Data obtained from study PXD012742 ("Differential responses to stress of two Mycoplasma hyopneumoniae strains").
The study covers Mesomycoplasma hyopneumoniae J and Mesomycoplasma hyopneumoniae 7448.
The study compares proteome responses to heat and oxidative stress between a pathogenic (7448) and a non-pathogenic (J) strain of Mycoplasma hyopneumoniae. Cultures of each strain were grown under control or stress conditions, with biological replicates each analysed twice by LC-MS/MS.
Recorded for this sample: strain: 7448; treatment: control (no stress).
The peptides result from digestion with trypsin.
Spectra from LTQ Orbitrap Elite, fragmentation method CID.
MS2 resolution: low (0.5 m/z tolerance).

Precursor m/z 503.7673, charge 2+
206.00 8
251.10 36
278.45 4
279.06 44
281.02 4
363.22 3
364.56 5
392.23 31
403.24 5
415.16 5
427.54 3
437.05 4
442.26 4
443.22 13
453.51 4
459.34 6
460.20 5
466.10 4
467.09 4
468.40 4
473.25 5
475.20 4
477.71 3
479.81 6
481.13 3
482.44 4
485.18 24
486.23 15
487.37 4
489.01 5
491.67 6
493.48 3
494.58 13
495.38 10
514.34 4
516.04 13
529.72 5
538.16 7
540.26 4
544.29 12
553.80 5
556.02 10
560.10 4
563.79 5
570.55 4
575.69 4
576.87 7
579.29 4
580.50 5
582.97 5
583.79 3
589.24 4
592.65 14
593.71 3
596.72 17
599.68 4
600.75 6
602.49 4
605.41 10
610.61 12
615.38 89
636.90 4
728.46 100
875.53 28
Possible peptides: {"MFLPELEK": 0.85}
Modified residues: none
Precursor error: -0.5 ppm
Explained intensity: 49%
Bond coverage: 3 of 7
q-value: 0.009
Source protein: Trigger factor (tig, Q4AAI5)
Protein positions: 70-77
Protein's organism: Mesomycoplasma hyopneumoniae
Precursor neutral mass: 1005.520 Da
Residues the ladder does not order: P4-K8
Peak labels: 251.10 a2; 279.06 b2; 392.23 b3; 494.58 precursor-H2O^2; 615.38 y5; 728.46 y6; 875.53 y7